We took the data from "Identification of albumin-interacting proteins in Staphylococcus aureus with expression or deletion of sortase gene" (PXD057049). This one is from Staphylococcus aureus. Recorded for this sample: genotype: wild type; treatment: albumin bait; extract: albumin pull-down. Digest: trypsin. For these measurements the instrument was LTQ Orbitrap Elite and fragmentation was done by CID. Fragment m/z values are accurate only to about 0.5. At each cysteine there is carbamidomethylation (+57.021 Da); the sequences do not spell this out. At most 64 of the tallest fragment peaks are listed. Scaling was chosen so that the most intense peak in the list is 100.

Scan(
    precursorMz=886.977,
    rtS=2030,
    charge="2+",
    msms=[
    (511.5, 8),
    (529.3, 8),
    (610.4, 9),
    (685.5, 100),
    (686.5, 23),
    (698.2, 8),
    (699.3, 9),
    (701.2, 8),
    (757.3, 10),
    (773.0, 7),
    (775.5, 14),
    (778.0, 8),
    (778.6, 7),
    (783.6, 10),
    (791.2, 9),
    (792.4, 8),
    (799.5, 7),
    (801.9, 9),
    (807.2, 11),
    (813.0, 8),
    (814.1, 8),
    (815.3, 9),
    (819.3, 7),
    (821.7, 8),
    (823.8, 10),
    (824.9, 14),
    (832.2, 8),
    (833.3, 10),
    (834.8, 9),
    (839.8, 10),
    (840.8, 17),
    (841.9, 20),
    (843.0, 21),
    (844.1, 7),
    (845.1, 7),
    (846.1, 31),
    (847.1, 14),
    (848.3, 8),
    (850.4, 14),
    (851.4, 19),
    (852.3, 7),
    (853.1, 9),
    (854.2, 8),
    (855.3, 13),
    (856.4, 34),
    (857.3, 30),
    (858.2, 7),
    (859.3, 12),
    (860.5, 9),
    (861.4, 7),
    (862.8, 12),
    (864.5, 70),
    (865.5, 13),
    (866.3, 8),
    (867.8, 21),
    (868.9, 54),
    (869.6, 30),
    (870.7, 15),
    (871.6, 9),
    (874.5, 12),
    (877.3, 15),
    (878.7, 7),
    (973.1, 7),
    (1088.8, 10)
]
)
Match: SMPQALFVVDPRKER
Chance of being right: 99%
Elemental formula: C78H129N23O22S
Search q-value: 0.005
Protein: Small ribosomal subunit protein uS2 (rpsB, P66543)
Protein positions: 156-170
Species: Staphylococcus aureus
Measured neutral mass: 1771.939 Da
Explained peaks: b(6)-H2O at 610.4 | y(5) at 685.5 | y(5) iso1 at 686.5 | b(7) at 775.5 | y(13)²⁺ at 778.0 | b(8) at 874.5 | b(10) at 1088.8